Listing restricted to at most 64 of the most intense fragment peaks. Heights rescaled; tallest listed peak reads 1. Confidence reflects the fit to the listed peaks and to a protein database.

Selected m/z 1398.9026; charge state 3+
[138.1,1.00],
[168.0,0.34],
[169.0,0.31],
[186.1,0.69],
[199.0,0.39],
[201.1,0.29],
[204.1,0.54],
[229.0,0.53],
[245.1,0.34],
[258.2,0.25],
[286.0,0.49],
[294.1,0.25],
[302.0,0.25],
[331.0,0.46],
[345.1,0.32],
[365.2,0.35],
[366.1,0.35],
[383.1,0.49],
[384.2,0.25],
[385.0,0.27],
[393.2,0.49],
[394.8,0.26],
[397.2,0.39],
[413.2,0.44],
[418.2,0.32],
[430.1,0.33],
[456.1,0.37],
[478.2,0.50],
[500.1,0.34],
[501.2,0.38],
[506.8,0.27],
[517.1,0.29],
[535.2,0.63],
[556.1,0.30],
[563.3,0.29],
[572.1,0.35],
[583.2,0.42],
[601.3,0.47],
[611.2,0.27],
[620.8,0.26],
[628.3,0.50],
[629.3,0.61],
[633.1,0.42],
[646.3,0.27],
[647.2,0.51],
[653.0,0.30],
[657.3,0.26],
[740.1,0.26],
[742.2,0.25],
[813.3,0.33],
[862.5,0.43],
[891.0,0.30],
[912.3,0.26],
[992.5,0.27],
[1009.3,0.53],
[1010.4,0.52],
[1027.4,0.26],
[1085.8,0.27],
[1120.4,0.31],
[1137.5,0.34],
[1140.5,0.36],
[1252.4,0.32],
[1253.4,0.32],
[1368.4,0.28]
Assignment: none found
Measured neutral mass: 4193.686 Da

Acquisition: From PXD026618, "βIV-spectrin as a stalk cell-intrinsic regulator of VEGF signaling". organism=Mus musculus. Sample details: material: endothelial cells; extract: phosphopeptide enrichment, Fe-NTA. Which instrument? Orbitrap Fusion Lumos. Low-resolution MS/MS; allow 0.5 m/z on fragment masses.